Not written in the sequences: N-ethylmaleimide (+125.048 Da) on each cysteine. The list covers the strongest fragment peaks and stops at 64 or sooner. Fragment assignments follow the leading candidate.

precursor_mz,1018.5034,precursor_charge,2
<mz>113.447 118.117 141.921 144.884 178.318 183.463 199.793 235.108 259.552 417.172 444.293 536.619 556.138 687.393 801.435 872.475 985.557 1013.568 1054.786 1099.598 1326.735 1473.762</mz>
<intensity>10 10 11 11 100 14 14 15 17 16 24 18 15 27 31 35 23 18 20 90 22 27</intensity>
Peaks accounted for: 444.293: y4 | 687.393: y6 | 801.435: y7 | 872.475: y8 | 985.557: y9 | 1099.598: y10 | 1326.735: y12 | 1473.762: y13 | 235.108: a2
Candidate peptides: {"DFATQM(ox)NINLANGWGIVR": 0.90}
Mods: oxidation on M6 | Formula: C89H138N26O27S | Calculated monoisotopic mass: 2034.9945 Da | Error: -1.1 ppm | Share of listed intensity explained: 52% | Backbone bonds with an ion: 8 of 17 | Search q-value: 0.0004 | Precursor neutral mass: 2034.992 Da | Residues whose order the peaks leave open: D1-Q5, N7-I8, G13-W14, G15-R18

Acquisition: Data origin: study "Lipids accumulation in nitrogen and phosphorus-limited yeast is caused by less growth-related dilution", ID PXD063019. Species in the dataset: Yarrowia lipolytica and Rhodotorula toruloides. Recorded for this sample: strain: IFO0880; material: cells; method: label-free data-dependent acquisition, Orbitrap Fusion Lumos. Cleavage enzyme: trypsin. These are HCD spectra.